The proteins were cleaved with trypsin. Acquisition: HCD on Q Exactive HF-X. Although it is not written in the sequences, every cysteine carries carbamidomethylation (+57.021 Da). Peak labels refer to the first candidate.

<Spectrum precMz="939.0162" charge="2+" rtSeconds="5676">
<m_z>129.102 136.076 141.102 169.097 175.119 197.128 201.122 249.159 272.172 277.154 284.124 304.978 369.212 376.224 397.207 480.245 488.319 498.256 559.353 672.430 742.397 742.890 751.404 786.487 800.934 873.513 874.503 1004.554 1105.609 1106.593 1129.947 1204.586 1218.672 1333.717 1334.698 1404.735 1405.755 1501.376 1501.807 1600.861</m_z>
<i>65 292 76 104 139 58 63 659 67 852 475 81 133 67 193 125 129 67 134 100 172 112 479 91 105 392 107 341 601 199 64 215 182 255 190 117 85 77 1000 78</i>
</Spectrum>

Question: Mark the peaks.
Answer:
y1	175.12
y4	488.32
y5	559.35
y6	672.43
y7	786.49
y8	873.51
y9	1004.55
y10	1105.61
y11	1218.67
y12	1333.72
y13	1404.74
y14	1501.81
y14++	751.40
y15	1600.86
y15++	800.93
b2	277.15
b3	376.22
y14-H2O++	742.40
y14-NH3++	742.89
a2	249.16
internal-PA-CO	141.10
internal-PA	169.10
internal-VP	197.13
internal-SI	201.12
internal-PAD	284.12
internal-PADL	397.21
internal-PADLT	498.26
imm. Y	136.08

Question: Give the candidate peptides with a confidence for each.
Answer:
1) YLVPADLTMSNLASIIR [99%]